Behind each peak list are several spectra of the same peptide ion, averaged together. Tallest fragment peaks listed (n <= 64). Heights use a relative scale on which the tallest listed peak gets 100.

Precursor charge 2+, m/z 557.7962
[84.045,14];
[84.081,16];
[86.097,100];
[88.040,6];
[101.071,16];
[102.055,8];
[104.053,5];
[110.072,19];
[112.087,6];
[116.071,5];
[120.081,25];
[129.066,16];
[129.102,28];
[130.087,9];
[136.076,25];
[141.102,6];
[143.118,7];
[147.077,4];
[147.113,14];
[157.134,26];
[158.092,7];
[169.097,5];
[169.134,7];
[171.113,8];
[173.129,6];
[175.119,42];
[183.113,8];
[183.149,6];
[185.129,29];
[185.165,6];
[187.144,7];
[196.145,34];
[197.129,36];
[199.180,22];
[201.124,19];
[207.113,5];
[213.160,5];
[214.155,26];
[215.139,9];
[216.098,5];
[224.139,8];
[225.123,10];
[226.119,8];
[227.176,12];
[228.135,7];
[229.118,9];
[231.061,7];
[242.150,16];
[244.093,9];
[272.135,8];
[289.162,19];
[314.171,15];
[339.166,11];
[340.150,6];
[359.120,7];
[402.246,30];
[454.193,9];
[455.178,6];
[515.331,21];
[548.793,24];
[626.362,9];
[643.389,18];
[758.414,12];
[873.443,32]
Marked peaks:
175.119 → y1
289.162 → y2
402.246 → y3
515.331 → y4
643.389 → y5
758.414 → y6
873.443 → y7
242.150 → b2
158.092 → y1-NH3
272.135 → y2-NH3
626.362 → y5-NH3
224.139 → b2-H2O
225.123 → b2-NH3
339.166 → b3-H2O
340.150 → b3-NH3
454.193 → b4-H2O
455.178 → b4-NH3
101.071 → a1
214.155 → a2
548.793 → parent-H2O²⁺
199.180 → LL-CO internal
201.124 → ID-CO internal
216.098 → DQ-CO internal
227.176 → LL internal
228.135 → LN internal
229.118 → ID internal
231.061 → DD internal
244.093 → DQ internal
359.120 → DDQ internal
84.045 → immonium Q-NH3
86.097 → immonium L/I
88.040 → immonium D
112.087 → immonium R-NH3
Proposed peptides:
  QIDDQLLNR - 99%
Share of listed intensity explained: 58%
Backbone bonds with an ion: 7 of 8
Protein's organism: Escherichia coli
Order not shown by the fragments: Q1-I2

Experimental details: The origin of the sample is Escherichia coli. The experiment used HCD for fragmentation.